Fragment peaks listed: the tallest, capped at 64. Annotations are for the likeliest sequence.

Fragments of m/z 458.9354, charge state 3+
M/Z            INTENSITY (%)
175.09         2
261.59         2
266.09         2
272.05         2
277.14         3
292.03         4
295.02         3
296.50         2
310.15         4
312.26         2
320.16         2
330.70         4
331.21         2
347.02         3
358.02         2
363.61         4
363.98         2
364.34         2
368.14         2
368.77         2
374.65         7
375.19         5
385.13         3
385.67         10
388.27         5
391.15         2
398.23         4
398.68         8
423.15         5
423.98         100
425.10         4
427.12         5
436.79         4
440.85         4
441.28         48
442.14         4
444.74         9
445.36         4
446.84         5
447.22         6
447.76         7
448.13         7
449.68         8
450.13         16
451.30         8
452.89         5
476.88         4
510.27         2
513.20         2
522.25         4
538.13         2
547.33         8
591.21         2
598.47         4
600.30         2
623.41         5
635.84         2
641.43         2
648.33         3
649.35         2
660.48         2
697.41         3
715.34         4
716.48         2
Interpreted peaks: 175.09: y1, 600.30: y5, 715.34: y6, 547.33: b2, 660.48: b3
Rank 1: [TMTpro]-EILDSPQLR - very likely, 90%
Modifications: a TMTpro tag on the N-terminus
Theoretical neutral mass: 1373.7839 Da
Mass error: +0.3 ppm
Share of listed intensity explained: 5%
Bonds covered: 4 of 8
Species: Streptomyces formicae
Precursor neutral mass: 1373.784 Da
Order not fixed by the main ion series: E1-I2, S5-L8

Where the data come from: Source organism: Streptomyces formicae. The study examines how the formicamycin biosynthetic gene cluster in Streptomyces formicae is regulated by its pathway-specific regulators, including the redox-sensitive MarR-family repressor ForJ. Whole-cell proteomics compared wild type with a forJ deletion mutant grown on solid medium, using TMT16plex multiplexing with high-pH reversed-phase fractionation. Recorded for this sample: material: whole-cell biomass; medium: SFM agar; time: 5 days growth. The proteins had been digested by trypsin. Acquired on Orbitrap Eclipse with CID. Fragment masses are of low resolution, good to about 0.5 m/z.